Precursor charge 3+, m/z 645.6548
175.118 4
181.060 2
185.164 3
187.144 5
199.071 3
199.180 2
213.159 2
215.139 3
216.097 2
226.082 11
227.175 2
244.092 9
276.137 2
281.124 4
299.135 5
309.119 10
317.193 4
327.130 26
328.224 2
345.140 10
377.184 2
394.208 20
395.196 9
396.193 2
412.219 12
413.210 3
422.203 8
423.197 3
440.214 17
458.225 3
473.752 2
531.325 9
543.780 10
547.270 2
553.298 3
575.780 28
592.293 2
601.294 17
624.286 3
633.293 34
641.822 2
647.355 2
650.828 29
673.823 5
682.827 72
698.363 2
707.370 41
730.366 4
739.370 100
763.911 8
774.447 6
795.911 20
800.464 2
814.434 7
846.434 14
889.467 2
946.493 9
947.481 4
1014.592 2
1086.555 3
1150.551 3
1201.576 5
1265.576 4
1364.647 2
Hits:
1. ENTIIVDGM[Oxidation]GDKDTIAAR | 99%
PTMs: oxidation on M9 | Calculated mass: 1933.9415 Da | Share of listed intensity explained: 85% | Bond coverage: 13 of 17 | Observed mass: 1933.943 Da | Stretches of unproven order: E1-N2, K12-D13, T14-I15
Peak assignments:
- y1, 175.118
- internal-IV-CO, 185.164
- internal-TI-CO, 187.144
- internal-II-CO, 199.180
- internal-IV, 213.159
- internal-TI, 215.139
- a2, 216.097
- b2-H2O, 226.082
- internal-II, 227.175
- b2, 244.092
- y3, 317.193
- b3-H2O, 327.130
- internal-TII, 328.224
- b3, 345.140
- b4-H2O, 440.214
- b4, 458.225
- y9++, 473.752
- y5, 531.325
- y11-CH4SO++, 543.780
- y10++, 547.270
- b5-H2O, 553.298
- y11++, 575.780
- y12-CH4SO++, 601.294
- y12-H2O++, 624.286
- y12++, 633.293
- y13-CH4SO++, 650.828
- y13-H2O++, 673.823
- y13++, 682.827
- y14-CH4SO++, 707.370
- y14-H2O++, 730.366
- y14++, 739.370
- y15-CH4SO++, 763.911
- y7, 774.447
- y15++, 795.911
- y16-CH4SO++, 814.434
- y16++, 846.434
- y8, 889.467
- y9, 946.493
- y11-CH4SO, 1086.555
- y11, 1150.551
- y12-CH4SO, 1201.576
- y12, 1265.576
- y13, 1364.647

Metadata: Experimental condition: material: cell lysate; treatment: vehicle (DMSO); time: 4 h. Digestion was done with trypsin. What were the spectra measured on? Orbitrap Fusion.